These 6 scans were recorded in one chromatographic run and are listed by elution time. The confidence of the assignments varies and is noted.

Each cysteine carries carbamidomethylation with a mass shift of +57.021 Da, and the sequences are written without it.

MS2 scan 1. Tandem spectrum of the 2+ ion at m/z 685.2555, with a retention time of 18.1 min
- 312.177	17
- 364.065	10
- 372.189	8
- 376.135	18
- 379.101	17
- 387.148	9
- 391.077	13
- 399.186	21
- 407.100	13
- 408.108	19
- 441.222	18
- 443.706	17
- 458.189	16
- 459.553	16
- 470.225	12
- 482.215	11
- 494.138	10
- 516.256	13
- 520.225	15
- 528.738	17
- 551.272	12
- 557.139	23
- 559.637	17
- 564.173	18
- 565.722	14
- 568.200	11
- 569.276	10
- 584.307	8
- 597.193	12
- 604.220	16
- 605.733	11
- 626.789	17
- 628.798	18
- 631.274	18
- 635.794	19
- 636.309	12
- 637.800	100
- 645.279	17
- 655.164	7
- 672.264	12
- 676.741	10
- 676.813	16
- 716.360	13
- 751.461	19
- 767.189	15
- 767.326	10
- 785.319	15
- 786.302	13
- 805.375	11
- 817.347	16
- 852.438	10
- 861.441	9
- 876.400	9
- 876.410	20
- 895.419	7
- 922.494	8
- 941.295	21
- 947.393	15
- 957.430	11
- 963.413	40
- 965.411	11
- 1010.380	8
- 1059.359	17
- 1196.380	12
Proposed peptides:
* YY[+79.9663]SCFQEHR 0.75
* Y[+79.9663]YSCFQEHR 0.25
Marked peaks under the best match:
- 312.177	17 = y2
- 364.065	10 = unknown
- 372.189	8 = unknown
- 376.135	18 = unknown
- 379.101	17 = a2
- 387.148	9 = unknown
- 391.077	13 = unknown
- 399.186	21 = unknown
- 407.100	13 = b2
- 408.108	19 = unknown
- 441.222	18 = y3
- 443.706	17 = unknown
- 458.189	16 = unknown
- 459.553	16 = unknown
- 470.225	12 = unknown
- 482.215	11 = y7^2
- 494.138	10 = b3
- 516.256	13 = unknown
- 520.225	15 = unknown
- 528.738	17 = unknown
- 551.272	12 = y4-18
- 557.139	23 = unknown
- 559.637	17 = unknown
- 564.173	18 = unknown
- 565.722	14 = unknown
- 568.200	11 = unknown
- 569.276	10 = y4
- 584.307	8 = unknown
- 597.193	12 = unknown
- 604.220	16 = unknown
- 605.733	11 = unknown
- 626.789	17 = unknown
- 628.798	18 = unknown
- 631.274	18 = unknown
- 635.794	19 = unknown
- 636.309	12 = unknown
- 637.800	100 = unknown
- 645.279	17 = unknown
- 655.164	7 = unknown
- 672.264	12 = unknown
- 676.741	10 = prec-17^2
- 676.813	16 = unknown
- 716.360	13 = y5
- 751.461	19 = unknown
- 767.189	15 = unknown
- 767.326	10 = unknown
- 785.319	15 = unknown
- 786.302	13 = unknown
- 805.375	11 = unknown
- 817.347	16 = unknown
- 852.438	10 = unknown
- 861.441	9 = unknown
- 876.400	9 = unknown
- 876.410	20 = unknown
- 895.419	7 = unknown
- 922.494	8 = unknown
- 941.295	21 = unknown
- 947.393	15 = unknown
- 957.430	11 = unknown
- 963.413	40 = y7
- 965.411	11 = unknown
- 1010.380	8 = unknown
- 1059.359	17 = unknown
- 1196.380	12 = unknown

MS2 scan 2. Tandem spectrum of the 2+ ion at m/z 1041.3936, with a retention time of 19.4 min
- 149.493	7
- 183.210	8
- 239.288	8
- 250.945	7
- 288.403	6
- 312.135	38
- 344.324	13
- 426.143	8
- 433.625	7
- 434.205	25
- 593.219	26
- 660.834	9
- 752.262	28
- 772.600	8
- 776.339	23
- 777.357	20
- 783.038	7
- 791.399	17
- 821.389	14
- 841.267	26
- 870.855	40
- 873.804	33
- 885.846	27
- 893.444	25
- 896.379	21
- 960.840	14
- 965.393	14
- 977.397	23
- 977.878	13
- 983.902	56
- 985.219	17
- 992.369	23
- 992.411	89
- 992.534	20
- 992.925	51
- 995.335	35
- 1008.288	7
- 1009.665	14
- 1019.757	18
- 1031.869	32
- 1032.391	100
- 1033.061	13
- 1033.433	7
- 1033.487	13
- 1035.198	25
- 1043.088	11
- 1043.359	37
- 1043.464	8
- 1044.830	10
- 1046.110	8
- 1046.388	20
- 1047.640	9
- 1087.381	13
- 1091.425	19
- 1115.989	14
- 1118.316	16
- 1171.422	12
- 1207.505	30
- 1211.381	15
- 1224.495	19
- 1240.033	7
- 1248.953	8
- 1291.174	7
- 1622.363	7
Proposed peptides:
* SHSPS[+79.9663]SPDPDTPS[+79.9663]PVGDSR 0.15
* SHSPS[+79.9663]SPDPDT[+79.9663]PSPVGDSR 0.10
* SHSPSS[+79.9663]PDPDTPS[+79.9663]PVGDSR 0.10
* SHSPSS[+79.9663]PDPDT[+79.9663]PSPVGDSR 0.10
* anything else 0.55
Marked peaks under the best match:
- 149.493	7 = unknown
- 183.210	8 = unknown
- 239.288	8 = unknown
- 250.945	7 = unknown
- 288.403	6 = unknown
- 312.135	38 = b3
- 344.324	13 = unknown
- 426.143	8 = unknown
- 433.625	7 = unknown
- 434.205	25 = y4
- 593.219	26 = unknown
- 660.834	9 = unknown
- 752.262	28 = unknown
- 772.600	8 = unknown
- 776.339	23 = unknown
- 777.357	20 = unknown
- 783.038	7 = unknown
- 791.399	17 = unknown
- 821.389	14 = unknown
- 841.267	26 = unknown
- 870.855	40 = unknown
- 873.804	33 = unknown
- 885.846	27 = y16^2
- 893.444	25 = unknown
- 896.379	21 = unknown
- 960.840	14 = unknown
- 965.393	14 = unknown
- 977.397	23 = y9-18
- 977.878	13 = unknown
- 983.902	56 = unknown
- 985.219	17 = unknown
- 992.369	23 = unknown
- 992.411	89 = prec-98^2
- 992.534	20 = unknown
- 992.925	51 = unknown
- 995.335	35 = unknown
- 1008.288	7 = unknown
- 1009.665	14 = unknown
- 1019.757	18 = unknown
- 1031.869	32 = unknown
- 1032.391	100 = prec-18^2
- 1033.061	13 = unknown
- 1033.433	7 = unknown
- 1033.487	13 = unknown
- 1035.198	25 = unknown
- 1043.088	11 = unknown
- 1043.359	37 = unknown
- 1043.464	8 = unknown
- 1044.830	10 = unknown
- 1046.110	8 = unknown
- 1046.388	20 = unknown
- 1047.640	9 = unknown
- 1087.381	13 = b10
- 1091.425	19 = unknown
- 1115.989	14 = unknown
- 1118.316	16 = unknown
- 1171.422	12 = unknown
- 1207.505	30 = y11
- 1211.381	15 = unknown
- 1224.495	19 = unknown
- 1240.033	7 = unknown
- 1248.953	8 = unknown
- 1291.174	7 = unknown
- 1622.363	7 = unknown

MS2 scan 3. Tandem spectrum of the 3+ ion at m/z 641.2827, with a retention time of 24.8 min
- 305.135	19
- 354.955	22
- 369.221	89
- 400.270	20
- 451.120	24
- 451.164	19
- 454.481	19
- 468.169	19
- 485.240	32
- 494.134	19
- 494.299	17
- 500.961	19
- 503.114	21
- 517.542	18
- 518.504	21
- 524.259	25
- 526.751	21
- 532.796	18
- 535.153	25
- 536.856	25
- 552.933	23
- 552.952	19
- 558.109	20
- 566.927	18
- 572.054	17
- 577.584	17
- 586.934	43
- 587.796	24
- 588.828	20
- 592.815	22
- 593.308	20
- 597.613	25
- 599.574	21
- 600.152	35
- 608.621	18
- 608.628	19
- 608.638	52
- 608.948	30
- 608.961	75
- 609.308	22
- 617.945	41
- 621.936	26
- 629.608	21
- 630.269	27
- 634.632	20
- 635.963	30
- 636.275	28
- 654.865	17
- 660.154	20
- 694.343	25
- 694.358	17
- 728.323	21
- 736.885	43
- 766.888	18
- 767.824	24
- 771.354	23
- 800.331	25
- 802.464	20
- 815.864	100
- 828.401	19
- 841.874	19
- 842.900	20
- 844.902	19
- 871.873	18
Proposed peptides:
* YQY[+79.9663]GGLNSGRPVT[+79.9663]PPR 0.55
* anything else 0.45
Marked peaks:
- 305.135	19 = unknown
- 354.955	22 = unknown
- 369.221	89 = y3
- 400.270	20 = unknown
- 451.120	24 = unknown
- 451.164	19 = unknown
- 454.481	19 = unknown
- 468.169	19 = unknown
- 485.240	32 = unknown
- 494.134	19 = unknown
- 494.299	17 = unknown
- 500.961	19 = unknown
- 503.114	21 = unknown
- 517.542	18 = unknown
- 518.504	21 = unknown
- 524.259	25 = unknown
- 526.751	21 = unknown
- 532.796	18 = unknown
- 535.153	25 = b3
- 536.856	25 = unknown
- 552.933	23 = unknown
- 552.952	19 = unknown
- 558.109	20 = unknown
- 566.927	18 = unknown
- 572.054	17 = unknown
- 577.584	17 = unknown
- 586.934	43 = unknown
- 587.796	24 = unknown
- 588.828	20 = unknown
- 592.815	22 = unknown
- 593.308	20 = unknown
- 597.613	25 = unknown
- 599.574	21 = unknown
- 600.152	35 = unknown
- 608.621	18 = prec-98^3
- 608.628	19 = unknown
- 608.638	52 = unknown
- 608.948	30 = unknown
- 608.961	75 = unknown
- 609.308	22 = unknown
- 617.945	41 = unknown
- 621.936	26 = unknown
- 629.608	21 = unknown
- 630.269	27 = unknown
- 634.632	20 = unknown
- 635.963	30 = unknown
- 636.275	28 = unknown
- 654.865	17 = unknown
- 660.154	20 = unknown
- 694.343	25 = y13^2
- 694.358	17 = unknown
- 728.323	21 = b13-98^2
- 736.885	43 = unknown
- 766.888	18 = unknown
- 767.824	24 = unknown
- 771.354	23 = unknown
- 800.331	25 = unknown
- 802.464	20 = unknown
- 815.864	100 = y14^2
- 828.401	19 = unknown
- 841.874	19 = unknown
- 842.900	20 = unknown
- 844.902	19 = unknown
- 871.873	18 = unknown

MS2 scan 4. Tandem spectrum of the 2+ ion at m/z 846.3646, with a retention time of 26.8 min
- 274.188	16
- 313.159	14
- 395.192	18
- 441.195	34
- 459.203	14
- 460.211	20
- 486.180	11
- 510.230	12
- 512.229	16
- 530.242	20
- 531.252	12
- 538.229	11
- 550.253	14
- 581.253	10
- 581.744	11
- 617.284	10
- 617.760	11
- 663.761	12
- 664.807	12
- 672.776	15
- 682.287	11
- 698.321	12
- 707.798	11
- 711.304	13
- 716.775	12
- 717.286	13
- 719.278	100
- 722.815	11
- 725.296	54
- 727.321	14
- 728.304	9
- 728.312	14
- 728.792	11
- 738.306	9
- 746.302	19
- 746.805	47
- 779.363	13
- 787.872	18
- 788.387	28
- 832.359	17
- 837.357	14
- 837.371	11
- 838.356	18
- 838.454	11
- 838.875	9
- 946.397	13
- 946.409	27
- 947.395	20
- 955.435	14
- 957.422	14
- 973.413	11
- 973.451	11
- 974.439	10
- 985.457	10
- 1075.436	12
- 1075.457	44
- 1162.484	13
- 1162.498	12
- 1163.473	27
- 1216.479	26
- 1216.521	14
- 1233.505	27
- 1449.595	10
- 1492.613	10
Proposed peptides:
* EISEASENIY[+79.9663]SDVR 0.99
Elemental formula: C67H107N18O31P | Stretches of unproven order: E1-I2, S3-E4, S11-D12, V13-R14
Marked peaks:
- 274.188	16 = y2
- 313.159	14 = unknown
- 395.192	18 = unknown
- 441.195	34 = b4-18
- 459.203	14 = b4
- 460.211	20 = unknown
- 486.180	11 = unknown
- 510.230	12 = unknown
- 512.229	16 = b5-18
- 530.242	20 = b5
- 531.252	12 = unknown
- 538.229	11 = y8^2
- 550.253	14 = unknown
- 581.253	10 = unknown
- 581.744	11 = y9^2
- 617.284	10 = b6
- 617.760	11 = unknown
- 663.761	12 = unknown
- 664.807	12 = unknown
- 672.776	15 = y11-18^2
- 682.287	11 = unknown
- 698.321	12 = unknown
- 707.798	11 = unknown
- 711.304	13 = unknown
- 716.775	12 = y12-17^2
- 717.286	13 = unknown
- 719.278	100 = y5
- 722.815	11 = unknown
- 725.296	54 = y12^2
- 727.321	14 = unknown
- 728.304	9 = unknown
- 728.312	14 = b7-18
- 728.792	11 = unknown
- 738.306	9 = unknown
- 746.302	19 = unknown
- 746.805	47 = unknown
- 779.363	13 = unknown
- 787.872	18 = unknown
- 788.387	28 = unknown
- 832.359	17 = y6
- 837.357	14 = prec-18^2
- 837.371	11 = unknown
- 838.356	18 = unknown
- 838.454	11 = unknown
- 838.875	9 = unknown
- 946.397	13 = unknown
- 946.409	27 = y7
- 947.395	20 = unknown
- 955.435	14 = b9-18
- 957.422	14 = unknown
- 973.413	11 = unknown
- 973.451	11 = b9
- 974.439	10 = unknown
- 985.457	10 = unknown
- 1075.436	12 = y8
- 1075.457	44 = unknown
- 1162.484	13 = y9
- 1162.498	12 = unknown
- 1163.473	27 = unknown
- 1216.479	26 = b10
- 1216.521	14 = unknown
- 1233.505	27 = y10
- 1449.595	10 = y12
- 1492.613	10 = unknown

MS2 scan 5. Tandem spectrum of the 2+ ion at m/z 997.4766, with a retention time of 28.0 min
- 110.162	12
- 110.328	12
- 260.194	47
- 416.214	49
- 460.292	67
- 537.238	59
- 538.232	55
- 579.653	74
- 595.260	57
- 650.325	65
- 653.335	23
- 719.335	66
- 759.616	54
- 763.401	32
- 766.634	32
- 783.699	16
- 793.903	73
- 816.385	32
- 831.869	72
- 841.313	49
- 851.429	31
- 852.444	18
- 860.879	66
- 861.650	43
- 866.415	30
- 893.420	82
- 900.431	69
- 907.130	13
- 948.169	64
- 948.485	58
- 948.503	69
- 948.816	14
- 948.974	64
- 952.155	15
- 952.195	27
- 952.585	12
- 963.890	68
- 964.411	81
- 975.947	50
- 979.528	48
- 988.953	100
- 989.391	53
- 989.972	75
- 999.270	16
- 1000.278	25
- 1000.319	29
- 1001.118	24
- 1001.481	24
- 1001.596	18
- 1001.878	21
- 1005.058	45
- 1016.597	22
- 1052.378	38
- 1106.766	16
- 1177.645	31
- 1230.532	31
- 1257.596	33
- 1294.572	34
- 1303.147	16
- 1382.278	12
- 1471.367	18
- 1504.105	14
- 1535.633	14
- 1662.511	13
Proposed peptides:
* [-17.0265]-QPAQELS[+79.9663]PTPGGTAHQALK 0.85
* anything else 0.15
Elemental formula: C83H133N24O31P | Stretches of unproven order: Q1-P2, A3-E5, P8-T9, P10-H15, Q16-A17, L18-K19
Marked peaks:
- 110.162	12 = unknown
- 110.328	12 = unknown
- 260.194	47 = y2
- 416.214	49 = unknown
- 460.292	67 = unknown
- 537.238	59 = b5
- 538.232	55 = unknown
- 579.653	74 = unknown
- 595.260	57 = unknown
- 650.325	65 = b6
- 653.335	23 = unknown
- 719.335	66 = b7-98
- 759.616	54 = unknown
- 763.401	32 = unknown
- 766.634	32 = unknown
- 783.699	16 = unknown
- 793.903	73 = unknown
- 816.385	32 = b8-98
- 831.869	72 = unknown
- 841.313	49 = unknown
- 851.429	31 = unknown
- 852.444	18 = unknown
- 860.879	66 = unknown
- 861.650	43 = unknown
- 866.415	30 = unknown
- 893.420	82 = y17^2
- 900.431	69 = unknown
- 907.130	13 = unknown
- 948.169	64 = unknown
- 948.485	58 = prec-98^2
- 948.503	69 = unknown
- 948.816	14 = unknown
- 948.974	64 = unknown
- 952.155	15 = unknown
- 952.195	27 = unknown
- 952.585	12 = unknown
- 963.890	68 = unknown
- 964.411	81 = unknown
- 975.947	50 = unknown
- 979.528	48 = y10
- 988.953	100 = prec-17^2
- 989.391	53 = unknown
- 989.972	75 = unknown
- 999.270	16 = unknown
- 1000.278	25 = unknown
- 1000.319	29 = unknown
- 1001.118	24 = unknown
- 1001.481	24 = unknown
- 1001.596	18 = unknown
- 1001.878	21 = unknown
- 1005.058	45 = unknown
- 1016.597	22 = unknown
- 1052.378	38 = unknown
- 1106.766	16 = unknown
- 1177.645	31 = y12
- 1230.532	31 = unknown
- 1257.596	33 = unknown
- 1294.572	34 = unknown
- 1303.147	16 = unknown
- 1382.278	12 = unknown
- 1471.367	18 = unknown
- 1504.105	14 = unknown
- 1535.633	14 = b15
- 1662.511	13 = unknown

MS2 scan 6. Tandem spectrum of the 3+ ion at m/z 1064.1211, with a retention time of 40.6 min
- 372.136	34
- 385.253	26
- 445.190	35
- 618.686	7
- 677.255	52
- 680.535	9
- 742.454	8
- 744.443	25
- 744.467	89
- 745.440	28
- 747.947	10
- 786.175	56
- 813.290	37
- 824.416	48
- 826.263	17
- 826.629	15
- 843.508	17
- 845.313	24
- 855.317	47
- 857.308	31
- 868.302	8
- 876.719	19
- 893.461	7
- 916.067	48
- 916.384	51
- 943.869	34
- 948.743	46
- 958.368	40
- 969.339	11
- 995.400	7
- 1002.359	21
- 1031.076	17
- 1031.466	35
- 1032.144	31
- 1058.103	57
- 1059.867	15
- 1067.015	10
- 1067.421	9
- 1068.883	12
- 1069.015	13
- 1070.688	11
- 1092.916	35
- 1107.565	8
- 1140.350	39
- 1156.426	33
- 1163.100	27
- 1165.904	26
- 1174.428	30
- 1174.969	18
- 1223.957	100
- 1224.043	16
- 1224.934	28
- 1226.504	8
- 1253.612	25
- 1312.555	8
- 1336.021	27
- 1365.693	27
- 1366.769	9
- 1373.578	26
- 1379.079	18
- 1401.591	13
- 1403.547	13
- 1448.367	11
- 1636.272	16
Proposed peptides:
* TDEVPAGGSRSEAEDEDDEDY[+79.9663]VPYVPLR 0.50
* TDEVPAGGSRS[+79.9663]EAEDEDDEDYVPYVPLR 0.05
* anything else 0.45
Marked peaks under the best match:
- 372.136	34 = unknown
- 385.253	26 = y3
- 445.190	35 = b4
- 618.686	7 = unknown
- 677.255	52 = unknown
- 680.535	9 = unknown
- 742.454	8 = unknown
- 744.443	25 = y6
- 744.467	89 = unknown
- 745.440	28 = unknown
- 747.947	10 = unknown
- 786.175	56 = unknown
- 813.290	37 = unknown
- 824.416	48 = unknown
- 826.263	17 = unknown
- 826.629	15 = unknown
- 843.508	17 = y7
- 845.313	24 = unknown
- 855.317	47 = unknown
- 857.308	31 = unknown
- 868.302	8 = unknown
- 876.719	19 = unknown
- 893.461	7 = unknown
- 916.067	48 = unknown
- 916.384	51 = unknown
- 943.869	34 = unknown
- 948.743	46 = unknown
- 958.368	40 = y15-18^2
- 969.339	11 = unknown
- 995.400	7 = b19^2
- 1002.359	21 = unknown
- 1031.076	17 = unknown
- 1031.466	35 = prec-98^3
- 1032.144	31 = unknown
- 1058.103	57 = prec-18^3
- 1059.867	15 = unknown
- 1067.015	10 = unknown
- 1067.421	9 = y17^2
- 1068.883	12 = unknown
- 1069.015	13 = unknown
- 1070.688	11 = unknown
- 1092.916	35 = unknown
- 1107.565	8 = unknown
- 1140.350	39 = unknown
- 1156.426	33 = unknown
- 1163.100	27 = unknown
- 1165.904	26 = b21-17^2
- 1174.428	30 = b21^2
- 1174.969	18 = unknown
- 1223.957	100 = b22^2
- 1224.043	16 = unknown
- 1224.934	28 = unknown
- 1226.504	8 = unknown
- 1253.612	25 = unknown
- 1312.555	8 = unknown
- 1336.021	27 = unknown
- 1365.693	27 = unknown
- 1366.769	9 = unknown
- 1373.578	26 = y24^2
- 1379.079	18 = unknown
- 1401.591	13 = unknown
- 1403.547	13 = b25^2
- 1448.367	11 = unknown
- 1636.272	16 = unknown

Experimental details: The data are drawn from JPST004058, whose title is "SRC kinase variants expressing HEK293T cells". Source organism: Homo sapiens. HEK293T cells expressing GFP-fused SRC kinase domain variants were compared with GFP-only control cells. Phosphopeptides were enriched and analysed by phosphoproteomics to study the effects of the variants. Sample details: strain: HEK293T; material: cell lysate; extract: TiO2 phosphopeptide enrichment. Proteins were subjected to digestion with trypsin.